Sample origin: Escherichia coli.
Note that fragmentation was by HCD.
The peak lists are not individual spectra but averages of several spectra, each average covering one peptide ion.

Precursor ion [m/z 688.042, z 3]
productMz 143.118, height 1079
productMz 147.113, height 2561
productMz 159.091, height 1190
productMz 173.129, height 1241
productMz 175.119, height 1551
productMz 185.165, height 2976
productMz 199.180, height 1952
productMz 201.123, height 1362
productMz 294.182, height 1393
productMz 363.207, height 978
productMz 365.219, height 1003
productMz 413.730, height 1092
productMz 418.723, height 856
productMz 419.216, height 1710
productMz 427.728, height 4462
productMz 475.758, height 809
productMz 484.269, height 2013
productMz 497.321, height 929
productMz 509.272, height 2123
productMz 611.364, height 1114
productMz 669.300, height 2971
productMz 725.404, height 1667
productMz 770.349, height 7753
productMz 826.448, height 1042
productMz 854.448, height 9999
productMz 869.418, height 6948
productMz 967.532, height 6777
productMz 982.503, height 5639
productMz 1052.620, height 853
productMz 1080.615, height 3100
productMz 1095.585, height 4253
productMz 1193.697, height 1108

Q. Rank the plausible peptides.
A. QRVLNNEIILVTC[+57.0215]GSAFK (prob. 0.99)

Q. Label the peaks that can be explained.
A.
147.113  y1
294.182  y2
365.219  y3
509.272  y5
669.300  y6
770.349  y7
869.418  y8
982.503  y9
1095.585  y10
497.321  b4
611.364  b5
725.404  b6
363.207  b6++
854.448  b7
427.728  b7++
967.532  b8
484.269  b8++
1080.615  b9
1193.697  b10
418.723  b7-H2O++
419.216  b7-NH3++
475.758  b8-NH3++
826.448  a7
1052.620  a9
173.129  internal VT-CO
201.123  internal VT